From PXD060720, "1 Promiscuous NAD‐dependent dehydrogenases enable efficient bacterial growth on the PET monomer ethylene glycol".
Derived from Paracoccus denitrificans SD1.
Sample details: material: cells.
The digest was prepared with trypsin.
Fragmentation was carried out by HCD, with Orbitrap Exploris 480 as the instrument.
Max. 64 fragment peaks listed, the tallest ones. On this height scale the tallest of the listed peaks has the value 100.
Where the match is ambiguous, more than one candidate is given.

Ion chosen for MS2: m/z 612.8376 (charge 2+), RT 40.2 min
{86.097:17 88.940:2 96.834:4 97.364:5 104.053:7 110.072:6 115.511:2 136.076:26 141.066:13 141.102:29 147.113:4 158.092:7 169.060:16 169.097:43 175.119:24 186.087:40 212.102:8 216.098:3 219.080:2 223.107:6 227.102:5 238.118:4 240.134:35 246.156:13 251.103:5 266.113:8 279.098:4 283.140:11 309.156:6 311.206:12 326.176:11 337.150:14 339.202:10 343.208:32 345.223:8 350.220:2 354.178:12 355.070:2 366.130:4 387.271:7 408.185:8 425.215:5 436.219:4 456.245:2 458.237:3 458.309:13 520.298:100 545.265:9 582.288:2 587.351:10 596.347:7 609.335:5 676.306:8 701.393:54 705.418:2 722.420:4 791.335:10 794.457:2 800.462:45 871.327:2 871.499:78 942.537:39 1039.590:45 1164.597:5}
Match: ANPAAVNELVAR
How sure: 99%
Elemental formula: C52H89N17O17; Monoisotopic mass: 1223.6622 Da; Mass error: -1.3 ppm; Matched intensity: 75%; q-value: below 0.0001; From protein: Aspartyl/glutamyl-tRNA(Asn/Gln) amidotransferase subunit B (gatB, A1B3C9); Protein positions: 489-500; Neutral mass: 1223.661 Da; Order not shown by the fragments: A1-N2
Identified fragments: 86.10: imm(L/I), 141.10: internal PA-CO, 158.09: a2, 169.06: b2-NH3, 169.10: internal PA, 175.12: y1, 186.09: b2, 212.10: internal NP, 240.13: internal PAA, 246.16: y2, 266.11: b3-NH3, 283.14: b3, 337.15: b4-NH3, 339.20: internal PAAV, 345.22: y3, 354.18: b4, 408.19: b5-NH3, 425.22: b5, 456.25: internal VNEL, 458.31: y4, 520.30: y10++, 582.29: internal PAAVNE, 587.35: y5, 701.39: y6, 800.46: y7, 871.50: y8, 942.54: y9, 1039.59: y10
Another precursor seems to contribute: LVHTGTIASYDMSDPAR, charge 3, m/z 611.96; its peaks: 343.21: y3, 350.22: b3, 458.24: y4, 545.27: y5, 609.34: b6, 676.31: y6, 722.42: b7, 791.34: y7